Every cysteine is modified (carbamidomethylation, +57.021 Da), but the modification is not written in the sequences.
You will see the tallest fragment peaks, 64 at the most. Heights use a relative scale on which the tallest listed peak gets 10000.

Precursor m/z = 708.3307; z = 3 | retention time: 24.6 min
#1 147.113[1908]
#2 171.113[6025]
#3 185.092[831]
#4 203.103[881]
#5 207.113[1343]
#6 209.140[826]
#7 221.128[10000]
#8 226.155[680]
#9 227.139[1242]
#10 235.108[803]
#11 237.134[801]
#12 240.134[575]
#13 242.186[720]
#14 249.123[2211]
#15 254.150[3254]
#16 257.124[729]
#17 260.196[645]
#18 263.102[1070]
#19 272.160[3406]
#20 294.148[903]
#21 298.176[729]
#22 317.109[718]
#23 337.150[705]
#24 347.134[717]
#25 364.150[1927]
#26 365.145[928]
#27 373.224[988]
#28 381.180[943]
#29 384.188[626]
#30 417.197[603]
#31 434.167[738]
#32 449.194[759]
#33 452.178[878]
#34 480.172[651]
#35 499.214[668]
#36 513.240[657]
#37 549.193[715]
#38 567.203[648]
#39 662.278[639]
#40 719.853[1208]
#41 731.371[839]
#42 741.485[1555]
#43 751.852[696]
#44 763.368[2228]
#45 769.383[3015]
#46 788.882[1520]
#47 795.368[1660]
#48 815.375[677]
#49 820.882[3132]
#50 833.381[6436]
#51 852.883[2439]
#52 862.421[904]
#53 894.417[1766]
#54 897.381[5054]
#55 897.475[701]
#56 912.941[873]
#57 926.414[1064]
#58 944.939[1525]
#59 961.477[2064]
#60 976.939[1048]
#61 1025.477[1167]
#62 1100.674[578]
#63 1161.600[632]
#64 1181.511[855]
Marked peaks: 147.113 [y1], 171.113 [b2], 254.150 [b3-H2O], 272.160 [b3], 294.148 [y2], 317.109 [internal DSGG], 364.150 [y3-NH3], 365.145 [internal SGGY], 381.180 [y3], 417.197 [y9-CH4SO^2], 449.194 [y9^2], 513.240 [y10^2], 719.853 [y15-CH4SO^2], 751.852 [y15^2], 763.368 [y16-CH4SO^2], 795.368 [y16^2], 820.882 [y17-CH4SO^2], 833.381 [y9-CH4SO], 852.883 [y17^2], 894.417 [y18-CH4SO^2], 897.381 [y9], 926.414 [y18^2], 944.939 [y19-CH4SO^2], 961.477 [y10-CH4SO], 976.939 [y19^2], 1025.477 [y10], 1161.600 [y12-CH4SO]
Best match: GITFDSGGYSIKPSGGM(ox)ASM(ox)K
How sure: 99%
Close rivals: n/a
Mods: oxidation on M17 and oxidation on M20; Molecular formula: C90H143N23O32S2; Monoisotopic mass: 2121.9711 Da; Precursor error: -0.4 ppm; Matched intensity: 55%; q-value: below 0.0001; Protein match: Peptidase B (Aminopeptidase B) (pepB, B6EGY2); Location: 197-217; Organism: Aliivibrio salmonicida; Order taken from the database: G1-I2, G7-I11, P13-A18

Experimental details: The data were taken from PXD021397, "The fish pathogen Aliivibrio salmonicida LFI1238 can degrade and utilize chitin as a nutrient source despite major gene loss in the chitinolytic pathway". The sample was prepared from Aliivibrio salmonicida LFI1238. Conditions of this sample: strain: LFI1238; medium: minimal medium with 1% beta-chitin as sole carbon source; time: mid-exponential phase. Proteolysis was carried out with trypsin. Acquired on Q Exactive with HCD.